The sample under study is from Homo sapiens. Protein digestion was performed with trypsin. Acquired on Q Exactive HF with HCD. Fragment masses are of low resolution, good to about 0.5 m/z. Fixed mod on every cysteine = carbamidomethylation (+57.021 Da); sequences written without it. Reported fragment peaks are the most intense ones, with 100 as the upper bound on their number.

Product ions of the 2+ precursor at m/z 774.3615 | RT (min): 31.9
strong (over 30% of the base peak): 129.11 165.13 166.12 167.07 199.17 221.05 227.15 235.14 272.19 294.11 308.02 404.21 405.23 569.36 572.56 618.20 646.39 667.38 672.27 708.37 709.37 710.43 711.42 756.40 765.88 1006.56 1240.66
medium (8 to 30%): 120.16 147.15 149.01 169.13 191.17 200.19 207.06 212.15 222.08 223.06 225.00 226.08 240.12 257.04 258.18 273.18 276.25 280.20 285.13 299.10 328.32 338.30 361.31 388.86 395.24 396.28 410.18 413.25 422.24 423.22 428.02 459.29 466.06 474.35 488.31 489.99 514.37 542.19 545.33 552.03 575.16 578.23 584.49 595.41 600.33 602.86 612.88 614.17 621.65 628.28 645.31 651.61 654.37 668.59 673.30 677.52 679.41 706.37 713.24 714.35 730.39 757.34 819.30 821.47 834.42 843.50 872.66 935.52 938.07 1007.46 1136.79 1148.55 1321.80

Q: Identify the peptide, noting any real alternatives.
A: {"FCPHATQHFQFK": "99%"}

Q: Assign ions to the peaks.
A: 572.56 y9(2+), 1006.56 y8, 308.02 b2, 129.11 y1-H2O, 294.11 y2, 569.36 y4, 405.23 b3, 1240.66 y10, 404.21 y3-H2O, 1007.46 y8 isotope, 706.37 y5, 276.25 y2-H2O, 147.15 y1, 422.24 y3, 280.20 a2, 834.42 y6, 935.52 y7, 542.19 b4

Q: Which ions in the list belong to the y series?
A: y1, y2, y3, y4, y5, y6, y7, y8, y9 and y10.

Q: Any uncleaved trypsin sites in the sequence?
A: There are none.